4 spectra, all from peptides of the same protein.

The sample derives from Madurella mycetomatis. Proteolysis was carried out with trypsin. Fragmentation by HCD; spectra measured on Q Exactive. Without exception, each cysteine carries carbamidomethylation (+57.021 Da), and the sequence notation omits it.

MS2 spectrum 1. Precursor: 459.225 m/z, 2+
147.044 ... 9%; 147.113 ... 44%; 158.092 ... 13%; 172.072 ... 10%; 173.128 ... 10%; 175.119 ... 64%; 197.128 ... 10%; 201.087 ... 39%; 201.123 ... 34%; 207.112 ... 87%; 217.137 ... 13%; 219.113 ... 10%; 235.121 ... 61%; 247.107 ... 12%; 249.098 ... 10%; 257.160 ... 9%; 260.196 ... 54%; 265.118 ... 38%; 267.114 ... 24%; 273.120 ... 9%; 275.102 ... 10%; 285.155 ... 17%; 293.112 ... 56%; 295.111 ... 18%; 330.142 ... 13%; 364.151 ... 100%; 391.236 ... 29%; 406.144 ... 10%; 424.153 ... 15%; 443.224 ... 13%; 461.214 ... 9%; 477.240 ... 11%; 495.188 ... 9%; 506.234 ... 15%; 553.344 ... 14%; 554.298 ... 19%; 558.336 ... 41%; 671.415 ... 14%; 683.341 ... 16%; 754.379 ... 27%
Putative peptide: YAEYMLK, probability 99%
Peak annotations: 364.151 is b3, 207.112 is a2, 260.196 is y2, 147.113 is y1, 391.236 is y3, 754.379 is y6, 554.298 is y4, 683.341 is y5, 424.153 is EYM internal, 406.144 is EYM-H2O internal, 495.188 is AEYM internal

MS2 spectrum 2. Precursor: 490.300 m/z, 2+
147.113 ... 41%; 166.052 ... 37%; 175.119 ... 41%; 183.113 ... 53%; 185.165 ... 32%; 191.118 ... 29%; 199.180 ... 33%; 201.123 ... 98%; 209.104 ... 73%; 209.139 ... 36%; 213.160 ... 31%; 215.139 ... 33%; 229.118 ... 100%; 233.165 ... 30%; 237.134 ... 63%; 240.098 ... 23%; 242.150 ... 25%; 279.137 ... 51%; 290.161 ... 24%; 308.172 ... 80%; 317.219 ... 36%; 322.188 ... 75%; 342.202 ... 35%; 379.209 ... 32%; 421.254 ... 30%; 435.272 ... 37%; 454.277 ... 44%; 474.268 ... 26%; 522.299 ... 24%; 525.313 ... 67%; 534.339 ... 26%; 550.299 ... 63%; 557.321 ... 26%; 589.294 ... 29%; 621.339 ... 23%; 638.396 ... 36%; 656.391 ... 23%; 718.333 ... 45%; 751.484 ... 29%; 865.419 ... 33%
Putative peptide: LDLLAHVAK, probability 99%
Peak annotations: 229.118 is b2, 201.123 is a2, 308.172 is AHV internal, 322.188 is LAH internal, 525.313 is y5, 454.277 is y4, 147.113 is y1, 435.272 is LLAH internal, 638.396 is y6, 317.219 is y3, 342.202 is b3, 379.209 is AHVA internal, 421.254 is LAHV internal, 751.484 is y7

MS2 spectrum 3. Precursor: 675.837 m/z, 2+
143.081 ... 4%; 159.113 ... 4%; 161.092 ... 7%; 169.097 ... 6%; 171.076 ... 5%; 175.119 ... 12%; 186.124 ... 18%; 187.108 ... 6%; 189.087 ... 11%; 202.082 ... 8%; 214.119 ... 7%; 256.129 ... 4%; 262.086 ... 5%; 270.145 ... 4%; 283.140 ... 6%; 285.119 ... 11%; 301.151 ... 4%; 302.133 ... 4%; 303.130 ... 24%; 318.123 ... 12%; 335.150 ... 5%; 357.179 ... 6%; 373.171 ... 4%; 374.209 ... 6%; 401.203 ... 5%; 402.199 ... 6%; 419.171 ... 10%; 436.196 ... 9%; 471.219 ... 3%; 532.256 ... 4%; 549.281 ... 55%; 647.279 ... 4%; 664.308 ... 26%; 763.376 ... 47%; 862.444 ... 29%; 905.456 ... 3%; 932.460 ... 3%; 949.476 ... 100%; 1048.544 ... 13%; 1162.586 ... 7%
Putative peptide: TSNVSVVDLTCR, probability 99%
Peak annotations: 949.476 is y8, 549.281 is y4, 763.376 is y6, 862.444 is y7, 664.308 is y5, 303.130 is b3, 186.124 is NV-CO internal, 1048.544 is y9, 175.119 is y1, 318.123 is y2-NH3, 285.119 is b3-H2O, 189.087 is b2, 419.171 is y3-NH3, 436.196 is y3, 202.082 is SN internal, 1162.586 is y10, 161.092 is a2, 214.119 is NV internal, 283.140 is SNV-H2O internal, 187.108 is VS internal, 169.097 is VS-H2O internal, 402.199 is b4, 401.203 is SVVD internal, 171.076 is b2-H2O, 335.150 is y2, 262.086 is TC internal, 532.256 is y4-NH3, 301.151 is SNV internal, 159.113 is VS-CO internal, 647.279 is y5-NH3, 471.219 is b5-H2O

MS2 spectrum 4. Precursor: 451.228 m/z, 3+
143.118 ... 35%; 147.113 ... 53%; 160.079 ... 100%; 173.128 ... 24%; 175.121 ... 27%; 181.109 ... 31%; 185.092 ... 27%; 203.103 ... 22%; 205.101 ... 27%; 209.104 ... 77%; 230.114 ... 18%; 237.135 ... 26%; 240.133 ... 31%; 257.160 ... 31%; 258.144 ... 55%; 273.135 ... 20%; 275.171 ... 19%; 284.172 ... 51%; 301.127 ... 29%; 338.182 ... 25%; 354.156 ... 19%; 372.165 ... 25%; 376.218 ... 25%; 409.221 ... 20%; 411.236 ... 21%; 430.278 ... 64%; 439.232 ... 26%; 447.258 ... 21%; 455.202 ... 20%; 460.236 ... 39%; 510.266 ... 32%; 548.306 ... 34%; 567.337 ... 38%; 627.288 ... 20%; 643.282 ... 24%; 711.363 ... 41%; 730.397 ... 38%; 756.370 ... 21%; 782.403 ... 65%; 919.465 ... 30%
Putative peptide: MTTVHAYTATQK, probability 99%
Peak annotations: 782.403 is y7, 258.144 is y2-NH3, 147.113 is y1, 711.363 is y6, 460.236 is y8^2, 548.306 is y5, 257.160 is y2-H2O, 919.465 is y8, 205.101 is a2, 439.232 is TTVH internal, 338.182 is TVH internal, 376.218 is y3, 372.165 is HAY internal, 447.258 is y4, 409.221 is TVHA internal, 275.171 is y2

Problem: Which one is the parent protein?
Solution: Glyceraldehyde-3-phosphate dehydrogenase (MMYC01_202119, G0Z838).

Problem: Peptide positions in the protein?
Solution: YAEYMLK (41-47), MTTVHAYTATQK (174-185), TSNVSVVDLTCR (236-247), LDLLAHVAK (324-332).

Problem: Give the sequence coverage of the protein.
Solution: 40 of 337 residues; coverage 12%.